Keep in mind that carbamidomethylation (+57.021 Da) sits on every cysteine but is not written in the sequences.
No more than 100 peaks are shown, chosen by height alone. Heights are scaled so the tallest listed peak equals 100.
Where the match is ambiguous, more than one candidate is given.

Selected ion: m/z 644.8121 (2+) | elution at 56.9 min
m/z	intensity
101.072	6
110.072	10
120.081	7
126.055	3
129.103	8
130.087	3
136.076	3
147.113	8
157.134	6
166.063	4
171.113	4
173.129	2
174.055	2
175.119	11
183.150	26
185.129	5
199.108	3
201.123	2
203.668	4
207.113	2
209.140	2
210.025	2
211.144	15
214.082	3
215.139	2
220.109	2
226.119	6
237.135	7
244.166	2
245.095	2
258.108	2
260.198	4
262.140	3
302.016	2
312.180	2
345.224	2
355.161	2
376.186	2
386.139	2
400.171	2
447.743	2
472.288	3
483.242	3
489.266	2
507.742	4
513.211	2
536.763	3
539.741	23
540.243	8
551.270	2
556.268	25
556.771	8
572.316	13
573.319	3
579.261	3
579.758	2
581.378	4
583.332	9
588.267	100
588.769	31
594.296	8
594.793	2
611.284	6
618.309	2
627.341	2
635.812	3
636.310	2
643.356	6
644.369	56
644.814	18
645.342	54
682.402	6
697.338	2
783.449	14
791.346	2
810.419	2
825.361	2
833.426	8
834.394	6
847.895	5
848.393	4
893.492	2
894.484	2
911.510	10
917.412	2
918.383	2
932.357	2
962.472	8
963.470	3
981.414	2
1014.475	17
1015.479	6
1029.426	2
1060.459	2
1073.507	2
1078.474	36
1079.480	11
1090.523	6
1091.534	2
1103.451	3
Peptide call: LPPM[Oxidation]SEELNDK - confident
Modifications: oxidation on M4 | Calculated mass: 1287.6017 Da | Precursor mass error: +6.2 ppm | Share of listed intensity explained: 46% | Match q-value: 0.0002 | Observed mass: 1287.610 Da | Order taken from the database: M4-E6
Ion assignments:
147.113 y1
262.140 y2
376.186 y3
489.266 y4
618.309 y5
981.414 y8
1078.474 y9
539.741 y9²⁺
588.267 y10²⁺
211.144 b2
129.103 y1-H2O
130.087 y1-NH3
1014.475 y9-CH4SO
1060.459 y9-H2O
507.742 y9-CH4SO²⁺
556.268 y10-CH4SO²⁺
579.261 y10-H2O²⁺
183.150 a2
245.095 int PM[Oxidation]
540.243 y9²⁺ 13C
556.771 y10-CH4SO²⁺ 13C
579.758 y10-H2O²⁺ 13C
588.769 y10²⁺ 13C
1015.479 y9-CH4SO 13C
1079.480 y9 13C

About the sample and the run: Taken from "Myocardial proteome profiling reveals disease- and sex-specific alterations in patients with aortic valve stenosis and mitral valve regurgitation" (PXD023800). In terms of species, the sample is from Homo sapiens. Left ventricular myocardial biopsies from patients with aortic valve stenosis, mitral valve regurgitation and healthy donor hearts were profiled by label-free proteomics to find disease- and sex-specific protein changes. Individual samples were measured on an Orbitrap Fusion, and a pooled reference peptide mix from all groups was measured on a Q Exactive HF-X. Sample details: run type: pooled QC; method: Q Exactive HF-X, label-free data-dependent acquisition, unfractionated. Enzyme used for proteolysis: trypsin. The fragments were produced by HCD.